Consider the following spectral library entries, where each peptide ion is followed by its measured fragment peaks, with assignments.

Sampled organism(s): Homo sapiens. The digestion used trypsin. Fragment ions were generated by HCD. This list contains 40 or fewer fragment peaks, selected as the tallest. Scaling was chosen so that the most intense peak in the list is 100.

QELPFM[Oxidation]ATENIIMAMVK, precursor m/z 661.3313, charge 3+
101.071	9	a1
110.071	6	?
120.081	100	imm. F
123.081	11	?
129.102	20	y1-H2O
130.086	20	y1-NH3
136.076	22	?
143.118	9	?
147.113	19	y1
173.128	8	?
175.119	23	?
183.149	7	?
201.123	10	?
217.135	9	?
226.180	22	?
230.113	7	a2
244.092	6	internal-EN
246.181	11	y2
258.109	8	b2
303.175	6	?
325.200	10	?
371.190	7	b3
377.221	10	y3
381.676	6	?
383.243	11	?
392.163	6	internal-PFM[Oxidation]
417.246	6	?
433.194	7	internal-MAMV
448.260	9	y4
488.281	8	?
559.317	20	?
573.909	6	?
579.295	20	y5
597.299	8	b5-H2O
615.311	7	b5
688.357	28	?
689.351	6	?
692.384	41	y6
787.421	18	?
1142.513	6	?
Conf.: 99%